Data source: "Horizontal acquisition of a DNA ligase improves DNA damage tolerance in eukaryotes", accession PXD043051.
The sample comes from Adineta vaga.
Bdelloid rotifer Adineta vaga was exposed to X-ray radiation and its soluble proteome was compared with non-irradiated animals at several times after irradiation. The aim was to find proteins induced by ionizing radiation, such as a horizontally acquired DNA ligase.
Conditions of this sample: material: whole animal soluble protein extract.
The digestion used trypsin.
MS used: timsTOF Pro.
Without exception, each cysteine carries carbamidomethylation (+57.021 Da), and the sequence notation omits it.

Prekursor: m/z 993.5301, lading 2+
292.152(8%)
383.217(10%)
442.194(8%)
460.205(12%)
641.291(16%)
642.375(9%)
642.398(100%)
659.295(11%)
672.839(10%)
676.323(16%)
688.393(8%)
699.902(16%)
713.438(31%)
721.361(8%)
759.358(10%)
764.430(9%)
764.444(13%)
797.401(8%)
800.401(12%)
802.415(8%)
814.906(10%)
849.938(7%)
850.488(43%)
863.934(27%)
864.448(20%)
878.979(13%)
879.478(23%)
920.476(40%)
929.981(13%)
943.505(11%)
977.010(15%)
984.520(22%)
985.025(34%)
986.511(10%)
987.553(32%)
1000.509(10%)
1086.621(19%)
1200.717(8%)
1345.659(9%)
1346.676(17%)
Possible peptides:
1. TQTEQAQLVHHAPWVLK: firm, 99%
Precursor mass error: -1.3 ppm
Share of listed intensity explained: 66%
Bond coverage: 12 of 16
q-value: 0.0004
Residues the ladder does not order: T1-Q2, T3-E4, Q7-L8, W14-V15
Peak assignments: 442.194 b4-H2O, 460.205 b4, 641.291 b6-H2O, 642.398 y5, 659.295 b6, 672.839 b12++, 699.902 y12++, 713.438 y6, 721.361 b13++, 850.488 y7, 863.934 b15++, 878.979 y15++, 879.478 y15++ 13C, 920.476 b16++, 984.520 prec-H2O++, 985.025 prec-NH3++, 987.553 y8, 1086.621 y9